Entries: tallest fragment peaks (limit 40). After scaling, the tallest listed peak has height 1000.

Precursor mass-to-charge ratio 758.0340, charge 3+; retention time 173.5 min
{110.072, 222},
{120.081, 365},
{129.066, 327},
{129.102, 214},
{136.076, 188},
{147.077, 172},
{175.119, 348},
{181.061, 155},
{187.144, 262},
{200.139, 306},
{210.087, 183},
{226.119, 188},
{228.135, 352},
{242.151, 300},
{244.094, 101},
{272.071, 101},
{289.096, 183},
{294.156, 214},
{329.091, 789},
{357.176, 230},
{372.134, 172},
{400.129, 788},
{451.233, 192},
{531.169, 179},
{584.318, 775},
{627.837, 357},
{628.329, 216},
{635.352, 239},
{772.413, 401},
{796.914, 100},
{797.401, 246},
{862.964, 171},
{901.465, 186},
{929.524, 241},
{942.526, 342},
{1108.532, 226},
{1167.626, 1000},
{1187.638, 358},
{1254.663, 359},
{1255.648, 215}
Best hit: EC(cam)GAMLQDLSPQGLHAIFER
How sure: fairly high, 90%
Modifications: carbamidomethylation on C2
Molecular formula: C97H154N28O31S2
Matched intensity: 68%
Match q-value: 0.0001
Observed mass: 2271.080 Da
Peak identities: imm H 110.072, imm F 120.081, internal-GA 129.066, y1 175.119, y3++ 226.119, internal-LQ 242.151, internal-QD 244.094, b2-H2O 272.071, internal-C(cam)GA 289.096, b3-H2O 329.091, internal-LQD 357.176, b4-H2O 400.129, y3 451.233, b5-H2O 531.169, y10++ 584.318, y11++ 627.837, y5 635.352, y6 772.413, y14-H2O++ 796.914, y14-NH3++ 797.401, y8 942.526, y10 1167.626, y11 1254.663

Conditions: Protease: trypsin. Which instrument? Q Exactive.